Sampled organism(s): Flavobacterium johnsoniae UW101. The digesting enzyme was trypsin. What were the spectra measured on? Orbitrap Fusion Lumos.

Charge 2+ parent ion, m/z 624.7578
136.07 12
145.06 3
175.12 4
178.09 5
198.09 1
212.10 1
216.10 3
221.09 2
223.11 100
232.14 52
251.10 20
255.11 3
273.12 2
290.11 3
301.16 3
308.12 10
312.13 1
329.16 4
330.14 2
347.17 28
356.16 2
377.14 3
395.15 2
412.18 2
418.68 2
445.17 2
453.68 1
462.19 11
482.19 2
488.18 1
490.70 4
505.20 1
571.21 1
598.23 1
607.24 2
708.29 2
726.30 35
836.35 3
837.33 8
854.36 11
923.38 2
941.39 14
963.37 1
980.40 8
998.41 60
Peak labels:
| m/z | ion |
|---|---|
| 223.11 | a2+ |
| 998.41 | y9+ |
| 232.14 | y2+ |
| 726.30 | y6+ |
| 347.17 | y3+ |
| 251.10 | b2+ |
| 941.39 | y8+ |
| 136.07 | immonium Y |
| 462.19 | y4+ |
| 854.36 | y7+ |
| 308.12 | b3+ |
| 837.33 | y7-NH3+ |
| 980.40 | y9-H2O+ |
| 490.70 | y9-H2O++ |
| 329.16 | y3-H2O+ |
| 175.12 | y1+ |
| 145.06 | internal GS |
| 216.10 | internal SQ |
| 836.35 | y7-H2O+ |
| 290.11 | b3-H2O+ |
| 377.14 | b4-H2O+ |
| 255.11 | internal GSQ-H2O |
| 418.68 | y7-H2O++ |
| 330.14 | y3-NH3+ |
| 708.29 | y6-H2O+ |
| 221.09 | internal YG |
| 273.12 | internal GSQ |
| 395.15 | b4+ |
| 445.17 | y4-NH3+ |
| 923.38 | y8-H2O+ |
| 198.09 | internal SQ-H2O |
| 505.20 | b5-H2O+ |
Match: SYGSQTYDN[Deamidated]GR - 98%
PTMs: deamidation on N9; Intensity explained: 95%; Bonds covered: 8 of 10; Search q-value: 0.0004; Species: Flavobacterium johnsoniae; Observed mass: 1247.501 Da; Order taken from the database: S1-Y2, T6-Y7